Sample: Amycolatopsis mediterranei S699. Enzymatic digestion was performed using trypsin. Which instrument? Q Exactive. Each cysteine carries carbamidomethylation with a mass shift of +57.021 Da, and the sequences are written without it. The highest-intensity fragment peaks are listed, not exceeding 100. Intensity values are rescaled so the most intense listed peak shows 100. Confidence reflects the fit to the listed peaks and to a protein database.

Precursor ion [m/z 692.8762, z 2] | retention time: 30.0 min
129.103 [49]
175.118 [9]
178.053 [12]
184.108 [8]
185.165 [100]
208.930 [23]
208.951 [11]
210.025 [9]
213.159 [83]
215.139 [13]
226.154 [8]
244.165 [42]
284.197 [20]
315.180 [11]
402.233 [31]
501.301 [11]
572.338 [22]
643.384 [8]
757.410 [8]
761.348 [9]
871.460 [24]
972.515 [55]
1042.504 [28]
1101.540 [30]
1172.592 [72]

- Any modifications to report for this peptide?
  No reportable modification.

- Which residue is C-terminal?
  K = lysine.

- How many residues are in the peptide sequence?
  14 residues in total.

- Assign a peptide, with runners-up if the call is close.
  1) VLAETNNAAVSAPK | 99%

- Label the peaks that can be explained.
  [(129.10, "y1-H2O"), (185.17, "a2"), (213.16, "b2"), (226.15, "y2-H2O"), (244.17, "y2"), (284.20, "b3"), (402.23, "y4"), (501.30, "y5"), (572.34, "y6"), (643.38, "y7"), (757.41, "y8"), (871.46, "y9"), (972.52, "y10"), (1101.54, "y11"), (1172.59, "y12")]

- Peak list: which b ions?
  b2 and b3.

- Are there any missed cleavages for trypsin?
  Missed cleavages: none.